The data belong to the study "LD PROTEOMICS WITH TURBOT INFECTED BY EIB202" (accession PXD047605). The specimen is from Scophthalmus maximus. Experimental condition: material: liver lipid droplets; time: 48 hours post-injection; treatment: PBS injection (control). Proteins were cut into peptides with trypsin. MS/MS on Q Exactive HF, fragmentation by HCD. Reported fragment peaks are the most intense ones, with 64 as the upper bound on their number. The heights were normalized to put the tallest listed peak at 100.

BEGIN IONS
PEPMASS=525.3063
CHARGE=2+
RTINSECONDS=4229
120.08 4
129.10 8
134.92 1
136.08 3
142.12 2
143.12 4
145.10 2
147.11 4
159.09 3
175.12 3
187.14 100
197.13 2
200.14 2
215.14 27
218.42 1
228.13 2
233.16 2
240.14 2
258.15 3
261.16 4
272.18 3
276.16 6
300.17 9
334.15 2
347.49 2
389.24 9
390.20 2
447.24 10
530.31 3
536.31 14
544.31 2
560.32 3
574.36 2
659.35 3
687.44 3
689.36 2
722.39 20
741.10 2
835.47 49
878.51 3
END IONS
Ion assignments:
- 147.11: y1 +K
- 276.16: y2 +E
- 389.24: y3 +L
- 536.31: y4 +F
- 722.39: y5 +W
- 835.47: y6 +L
- 215.14: b2 +TI
- 129.10: y1-H2O
- 258.15: y2-H2O
- 197.13: b2-H2O
- 187.14: a2
- 233.16: int FL-CO
- 261.16: int FL
- 272.18: int LW-CO
- 300.17: int LW
- 334.15: int WF
- 390.20: int FLE
- 447.24: int LWF
- 560.32: int ILWF
- 120.08: imm. F
- 159.09: imm. W
Assignment: TILWFLEK
Estimated probability: 99%
Mods: none | Molecular formula: C53H80N10O12 | Backbone bonds with an ion: 6 of 7 | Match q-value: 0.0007